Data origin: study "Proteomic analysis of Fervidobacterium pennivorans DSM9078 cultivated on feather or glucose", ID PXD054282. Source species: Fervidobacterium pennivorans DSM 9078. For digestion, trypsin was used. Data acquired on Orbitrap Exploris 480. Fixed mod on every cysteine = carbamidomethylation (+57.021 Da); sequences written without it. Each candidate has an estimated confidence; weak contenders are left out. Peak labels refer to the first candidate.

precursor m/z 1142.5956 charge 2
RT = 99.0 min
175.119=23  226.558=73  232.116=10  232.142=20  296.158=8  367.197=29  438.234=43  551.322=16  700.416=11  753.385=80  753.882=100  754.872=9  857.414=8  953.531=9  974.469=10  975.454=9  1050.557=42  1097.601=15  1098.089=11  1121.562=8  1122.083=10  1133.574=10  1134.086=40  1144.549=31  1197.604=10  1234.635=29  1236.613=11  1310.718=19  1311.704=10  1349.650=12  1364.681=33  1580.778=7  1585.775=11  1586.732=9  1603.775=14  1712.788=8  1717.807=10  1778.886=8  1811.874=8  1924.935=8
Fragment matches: y1 = 175.119; y2 = 232.142; b3 = 296.158; b4 = 367.197; b5 = 438.234; b6 = 551.322; y6 = 700.416; y12²⁺ = 753.385; y12²⁺ 13C = 753.882; y8 = 974.469; b10 = 1050.557; prec-H2O²⁺ = 1133.574; prec-NH3²⁺ = 1134.086; b11 = 1197.604; y10 = 1234.635; b12 = 1310.718; y11 = 1349.650; y13-NH3 = 1603.775
Best candidate: [-17.0265]-QAIAALIDRDFICNQVLQGR
ID confidence: toss-up
Other candidates: [-17.0265]-QALAALIDRDFICNQVLQGR - toss-up
The sequence fits with Ile and with Leu.
Neutral mass: 2283.177 Da